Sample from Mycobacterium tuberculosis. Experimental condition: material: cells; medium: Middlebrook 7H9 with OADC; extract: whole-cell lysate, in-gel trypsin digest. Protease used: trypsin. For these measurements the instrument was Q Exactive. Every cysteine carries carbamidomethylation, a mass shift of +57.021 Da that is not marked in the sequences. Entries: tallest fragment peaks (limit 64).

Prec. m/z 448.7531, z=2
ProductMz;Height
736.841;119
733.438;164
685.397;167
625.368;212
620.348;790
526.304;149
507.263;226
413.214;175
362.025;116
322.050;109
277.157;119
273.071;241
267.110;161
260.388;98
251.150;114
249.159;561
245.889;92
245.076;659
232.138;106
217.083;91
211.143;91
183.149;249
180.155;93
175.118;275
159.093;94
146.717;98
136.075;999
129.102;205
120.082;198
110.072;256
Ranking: {"YILNFAR": 0.99}
Modifications: none | Theoretical neutral mass: 895.4916 Da | Cleavages seen: 4 of 6 | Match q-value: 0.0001 | Measured neutral mass: 895.492 Da | Order not shown by the fragments: N4-A6
Fragment assignments: imm(Y) at 136.08, y5 at 620.35, a2 at 249.16, y1 at 175.12, y4 at 507.26, imm(F) at 120.08, y6 at 733.44, b2 at 277.16